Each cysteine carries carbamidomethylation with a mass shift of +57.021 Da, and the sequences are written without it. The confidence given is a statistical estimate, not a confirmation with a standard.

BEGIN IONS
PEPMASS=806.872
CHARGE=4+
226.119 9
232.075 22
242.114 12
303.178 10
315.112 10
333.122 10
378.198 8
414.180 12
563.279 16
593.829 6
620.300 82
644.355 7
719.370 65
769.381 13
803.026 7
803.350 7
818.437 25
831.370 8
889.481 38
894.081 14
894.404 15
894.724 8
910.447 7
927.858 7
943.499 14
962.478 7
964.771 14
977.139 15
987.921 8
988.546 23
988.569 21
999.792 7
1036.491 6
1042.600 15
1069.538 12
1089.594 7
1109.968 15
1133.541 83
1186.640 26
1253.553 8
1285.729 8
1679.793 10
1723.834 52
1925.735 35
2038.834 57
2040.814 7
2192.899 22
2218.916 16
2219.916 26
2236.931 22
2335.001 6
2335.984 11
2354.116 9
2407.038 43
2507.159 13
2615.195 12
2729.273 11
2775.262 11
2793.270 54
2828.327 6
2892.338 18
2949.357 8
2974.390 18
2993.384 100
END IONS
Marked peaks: 2993.384 y30, 620.300 y7, 719.370 y8, 2038.834 b19, 2793.270 y28, 1723.834 y17, 2407.038 b23, 889.481 y10, 1925.735 b18, 1186.640 y13, 2219.916 b21-H2O isotope, 818.437 y9, 988.546 y11, 232.075 b2, 2236.931 b21, 2892.338 y29, 563.279 y6, 2218.916 b21-H2O, 1109.968 b21-H2O++, 894.081 y27+++, 769.381 y16++, 414.180 b4-H2O, 2775.262 y28-H2O, 2335.984 b22, 2729.273 y28-CH4SO, 333.122 b3, 315.112 b3-H2O, 1253.553 b24++, 378.198 y4, 927.858 b17++, 910.447 y18-NH3++, 962.478 y19++, 1089.594 y12, 593.829 y13++
Best hit: ACTVLGDHGGEGM[Oxidation]SLWEALPTVAVVGGQSSGK plus a calcium ion in place of two protons (+37.947 Da), site not determined - 85%
Source protein: Phragmoplastin DRP1C (DRP1C, Q8LF21); Taxon: Arabidopsis thaliana; Measured neutral mass: 3223.459 Da

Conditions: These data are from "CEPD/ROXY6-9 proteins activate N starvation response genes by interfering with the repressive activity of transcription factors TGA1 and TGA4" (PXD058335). Species of origin: Arabidopsis thaliana. Recorded for this sample: strain: Col-0; material: root; treatment: biotin 150 µM, 1 h; extract: streptavidin pull-down of biotinylated proteins. Proteins were cut into peptides with trypsin. Mass spectrometer used: Q Exactive HF. Multiply charged fragments may be listed at their singly charged m/z, since the data were charge-deconvoluted.